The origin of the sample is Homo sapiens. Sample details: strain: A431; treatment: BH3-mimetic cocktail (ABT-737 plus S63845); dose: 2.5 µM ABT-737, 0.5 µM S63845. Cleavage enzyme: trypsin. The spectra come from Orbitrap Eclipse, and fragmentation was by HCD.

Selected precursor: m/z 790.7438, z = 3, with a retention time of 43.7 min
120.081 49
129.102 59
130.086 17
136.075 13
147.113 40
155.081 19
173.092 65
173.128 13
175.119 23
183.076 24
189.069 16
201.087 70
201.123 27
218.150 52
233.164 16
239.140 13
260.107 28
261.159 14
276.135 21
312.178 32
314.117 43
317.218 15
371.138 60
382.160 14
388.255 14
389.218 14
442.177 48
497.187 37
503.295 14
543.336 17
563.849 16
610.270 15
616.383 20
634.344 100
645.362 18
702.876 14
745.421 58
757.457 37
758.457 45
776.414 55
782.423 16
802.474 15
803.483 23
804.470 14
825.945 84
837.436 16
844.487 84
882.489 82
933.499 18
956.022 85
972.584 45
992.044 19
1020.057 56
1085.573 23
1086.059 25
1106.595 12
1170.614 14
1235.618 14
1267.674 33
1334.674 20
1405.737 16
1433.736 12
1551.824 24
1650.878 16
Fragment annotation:
m/z 956.022: y(17) 2+
m/z 825.945: y(15) 2+
m/z 882.489: y(16) 2+
m/z 201.087: b(2)
m/z 173.092: a(2)
m/z 371.138: b(4)-H2O
m/z 129.102: y(1)-H2O
m/z 1020.057: y(19) 2+
m/z 776.414: y(14) 2+
m/z 218.150: y(2)
m/z 120.081: immonium F
m/z 442.177: b(5)-H2O
m/z 314.117: b(3)-H2O
m/z 147.113: y(1)
m/z 260.107: int AMG
m/z 201.123: y(2)-NH3
m/z 1551.824: y(14)
m/z 183.076: b(2)-H2O
m/z 1085.573: y(20) 2+
m/z 276.135: int GAF
m/z 933.499: y(9)
m/z 645.362: y(12) 2+
m/z 130.086: y(1)-NH3
m/z 189.069: int MG
m/z 233.164: int FI-CO
m/z 1650.878: y(15)
m/z 317.218: y(3)
m/z 261.159: int FI
m/z 389.218: int GAFI
m/z 388.255: y(4)
m/z 702.876: y(13) 2+
Interpretation: EAMGAFIVFDVTRPATFEAVAK [99%]
Mods: none
Chemical formula: C109H168N26O31S
Monoisotopic mass: 2369.2090 Da
Precursor mass error: +0.3 ppm
Matched intensity: 57%
Protein match: Ras-related protein Rab-38 (RAB38, P57729)
Location: 82-103
Observed mass: 2369.210 Da
Order not fixed by the main ion series: E1-A2, G4-A5, V11-R13, P14-E18